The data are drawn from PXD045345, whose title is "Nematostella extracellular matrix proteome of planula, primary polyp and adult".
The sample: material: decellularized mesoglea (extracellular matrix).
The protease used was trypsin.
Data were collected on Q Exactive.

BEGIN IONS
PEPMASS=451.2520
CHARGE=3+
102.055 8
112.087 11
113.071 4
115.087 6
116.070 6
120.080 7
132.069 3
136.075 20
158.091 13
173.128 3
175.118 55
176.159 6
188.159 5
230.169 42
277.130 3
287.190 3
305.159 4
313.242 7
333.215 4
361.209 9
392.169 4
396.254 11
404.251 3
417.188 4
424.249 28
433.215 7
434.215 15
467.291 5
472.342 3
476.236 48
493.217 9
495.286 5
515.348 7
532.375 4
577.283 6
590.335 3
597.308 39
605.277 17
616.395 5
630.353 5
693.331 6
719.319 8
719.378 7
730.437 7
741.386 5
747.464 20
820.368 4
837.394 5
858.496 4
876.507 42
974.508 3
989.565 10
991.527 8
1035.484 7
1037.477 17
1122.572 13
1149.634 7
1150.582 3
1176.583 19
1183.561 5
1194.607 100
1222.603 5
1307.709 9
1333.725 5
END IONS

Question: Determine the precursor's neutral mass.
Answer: 1350.734 Da, obtained as 3 × (m/z − 1.00728).

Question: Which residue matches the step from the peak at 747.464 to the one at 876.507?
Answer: The observed gap, 129.043, agrees with the residue mass of glutamate (E), 129.043.

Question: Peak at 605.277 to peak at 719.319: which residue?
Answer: Spacing 114.042 -> asparagine (N), residue mass 114.043.

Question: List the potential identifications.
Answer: (tmt)-MDENTK(tmt)R 99%

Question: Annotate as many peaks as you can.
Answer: 102.055 [immonium E]; 112.087 [immonium R-NH3]; 158.091 [y1-NH3]; 175.118 [y1]; 230.169 [cleaved tag]; 333.215 [a1]; 361.209 [b1]; 476.236 [b2]; 515.348 [y2-NH3]; 532.375 [y2]; 577.283 [a3]; 605.277 [b3]; 616.395 [y3-NH3]; 719.319 [b4]; 730.437 [y4-NH3]; 747.464 [y4]; 820.368 [b5]; 858.496 [y5-H2O]; 876.507 [y5]; 974.508 [y6-NH3]; 991.527 [y6]

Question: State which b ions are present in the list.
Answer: b1, b2, b3, b4 and b5.